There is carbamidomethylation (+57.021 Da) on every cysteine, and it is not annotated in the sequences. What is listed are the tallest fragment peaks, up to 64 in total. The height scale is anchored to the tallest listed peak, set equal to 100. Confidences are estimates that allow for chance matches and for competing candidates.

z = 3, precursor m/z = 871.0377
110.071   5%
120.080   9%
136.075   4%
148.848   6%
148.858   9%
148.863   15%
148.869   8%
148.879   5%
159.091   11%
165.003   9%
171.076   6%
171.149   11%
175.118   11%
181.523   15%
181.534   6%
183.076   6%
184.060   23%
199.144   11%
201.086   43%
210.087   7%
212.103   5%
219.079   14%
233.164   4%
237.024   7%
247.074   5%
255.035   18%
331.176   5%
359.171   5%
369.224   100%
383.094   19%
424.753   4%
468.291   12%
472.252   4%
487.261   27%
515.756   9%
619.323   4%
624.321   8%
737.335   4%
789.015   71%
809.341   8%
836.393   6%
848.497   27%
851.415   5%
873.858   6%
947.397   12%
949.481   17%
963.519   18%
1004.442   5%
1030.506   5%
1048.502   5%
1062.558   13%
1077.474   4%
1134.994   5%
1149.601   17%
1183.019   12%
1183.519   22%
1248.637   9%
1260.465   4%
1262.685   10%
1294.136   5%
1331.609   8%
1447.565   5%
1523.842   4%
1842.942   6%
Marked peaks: Imm-H (110.07); Imm-F (120.08); y1 (175.12); a2 (219.08); b2 (247.07); y4 (487.26); y5 (624.32); y21^3+ (789.02); y14^2+ (809.34); y15^2+ (873.86); y16^2+ (947.40); y18^2+ (1077.47); y21^2+ (1183.02); y21^2+ M+1 (1183.52); y12 (1447.57)
Assignment: DMPGGFLFEGLSDDEDDFHPNTR
ID confidence: fairly confident
Mods: none
Calculated monoisotopic mass: 2610.0969 Da
Mass error: -2.2 ppm
Explained intensity: 28%
Backbone bonds with an ion: 9 of 22
Source protein: Ubiquitin-like protein 7 (UBL7, Q96S82)
Observed mass: 2610.091 Da
Order taken from the database: D1-M2, P3-G5, F6-L7, G10-L11, S12-F18, P20-T22

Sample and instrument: In terms of species, the sample is from Homo sapiens. Sample details: strain: K562; material: whole cells; treatment: in vivo crosslinking with DSBSO; dose: 2 mM DSBSO; extract: DBCO bead affinity enrichment of crosslinked peptides, size exclusion fractionation; fraction: SEC fraction 10. Digestion of the proteins employed trypsin. These are HCD spectra acquired on Orbitrap Eclipse.